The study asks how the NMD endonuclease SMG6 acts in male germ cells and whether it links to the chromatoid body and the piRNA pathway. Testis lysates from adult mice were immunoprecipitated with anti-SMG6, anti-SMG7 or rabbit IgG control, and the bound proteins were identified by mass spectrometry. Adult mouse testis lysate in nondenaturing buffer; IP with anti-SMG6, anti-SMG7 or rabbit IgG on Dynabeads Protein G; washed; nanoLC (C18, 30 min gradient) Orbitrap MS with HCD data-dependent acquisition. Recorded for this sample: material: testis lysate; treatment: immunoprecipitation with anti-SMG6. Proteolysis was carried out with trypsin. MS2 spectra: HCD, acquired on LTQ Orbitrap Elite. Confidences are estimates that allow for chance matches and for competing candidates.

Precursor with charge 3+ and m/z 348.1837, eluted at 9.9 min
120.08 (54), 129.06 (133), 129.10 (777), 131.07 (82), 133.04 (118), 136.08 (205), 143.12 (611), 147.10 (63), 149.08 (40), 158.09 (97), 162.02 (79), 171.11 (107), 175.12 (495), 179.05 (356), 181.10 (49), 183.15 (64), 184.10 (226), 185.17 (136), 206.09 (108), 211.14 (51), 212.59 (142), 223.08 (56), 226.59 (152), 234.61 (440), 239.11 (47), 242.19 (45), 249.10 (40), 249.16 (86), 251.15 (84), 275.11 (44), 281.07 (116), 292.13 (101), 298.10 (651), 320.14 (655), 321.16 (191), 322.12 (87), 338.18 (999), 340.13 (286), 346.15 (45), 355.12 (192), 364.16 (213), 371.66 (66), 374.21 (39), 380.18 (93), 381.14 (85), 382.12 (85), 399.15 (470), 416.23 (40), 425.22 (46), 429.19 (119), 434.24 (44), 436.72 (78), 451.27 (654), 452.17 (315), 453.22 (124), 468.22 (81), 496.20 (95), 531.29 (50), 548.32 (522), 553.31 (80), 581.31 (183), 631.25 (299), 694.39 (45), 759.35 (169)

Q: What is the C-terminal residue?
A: Residue: cysteine (C).

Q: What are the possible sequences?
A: AVLKSDHLC[+57.0215] - almost certain, 99%

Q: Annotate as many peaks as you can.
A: 179.05 (y1); 292.13 (y2); 429.19 (y3); 631.25 (y5); 759.35 (y6); 380.18 (y6^2); 436.72 (y7^2); 171.11 (b2); 371.66 (y6-17^2); 143.12 (a2); 133.04 (imm(C(cam)))
Probable second peptide in the scan: C[+57.0215]HTPPLYR (3+, m/z 348.51): 175.12 (y1); 298.10 (b2); 338.18 (y2); 399.15 (b3); 451.27 (y3); 496.20 (b4); 548.32 (y4)